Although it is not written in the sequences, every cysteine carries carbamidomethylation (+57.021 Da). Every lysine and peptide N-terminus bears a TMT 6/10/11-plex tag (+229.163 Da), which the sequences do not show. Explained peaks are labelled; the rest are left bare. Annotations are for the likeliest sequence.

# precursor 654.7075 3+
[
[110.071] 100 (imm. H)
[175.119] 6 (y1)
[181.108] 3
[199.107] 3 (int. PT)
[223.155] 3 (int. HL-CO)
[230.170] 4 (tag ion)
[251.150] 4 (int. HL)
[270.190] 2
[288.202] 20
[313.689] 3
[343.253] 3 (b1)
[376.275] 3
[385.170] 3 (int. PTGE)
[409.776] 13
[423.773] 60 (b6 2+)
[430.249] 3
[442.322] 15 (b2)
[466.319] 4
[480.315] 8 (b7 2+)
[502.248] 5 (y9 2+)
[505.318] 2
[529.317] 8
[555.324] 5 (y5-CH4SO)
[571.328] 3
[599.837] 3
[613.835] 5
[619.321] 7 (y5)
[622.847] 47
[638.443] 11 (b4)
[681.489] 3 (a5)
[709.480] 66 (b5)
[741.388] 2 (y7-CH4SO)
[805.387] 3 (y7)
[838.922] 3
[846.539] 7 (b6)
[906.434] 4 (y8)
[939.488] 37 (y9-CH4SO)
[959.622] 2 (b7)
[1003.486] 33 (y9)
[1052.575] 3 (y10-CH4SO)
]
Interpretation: LVPVAHLPTGEPIM(ox)SR
ID confidence: confident, 99%
Close rivals: none
Modifications: oxidation on M14
Elemental formula: C85[13C]4H149N22[15N]O24S
Calculated monoisotopic mass: 1961.0971 Da
Intensity explained: 76%
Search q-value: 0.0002
Neutral mass: 1961.101 Da

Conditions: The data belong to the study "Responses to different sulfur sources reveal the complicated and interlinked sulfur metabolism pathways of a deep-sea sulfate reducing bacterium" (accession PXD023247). Derived from Oceanidesulfovibrio marinus. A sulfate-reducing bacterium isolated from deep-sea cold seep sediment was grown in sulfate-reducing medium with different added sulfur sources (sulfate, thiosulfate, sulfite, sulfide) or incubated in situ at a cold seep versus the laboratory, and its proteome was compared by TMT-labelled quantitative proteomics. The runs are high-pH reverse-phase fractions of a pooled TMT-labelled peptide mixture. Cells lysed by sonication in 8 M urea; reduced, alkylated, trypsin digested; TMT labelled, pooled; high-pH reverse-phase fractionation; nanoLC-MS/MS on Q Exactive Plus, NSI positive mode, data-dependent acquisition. Recorded for this sample: run type: fraction series; strain: CS1; material: cells. Peptides were generated by digestion with trypsin. Instrument: Q Exactive Plus; fragmentation: HCD.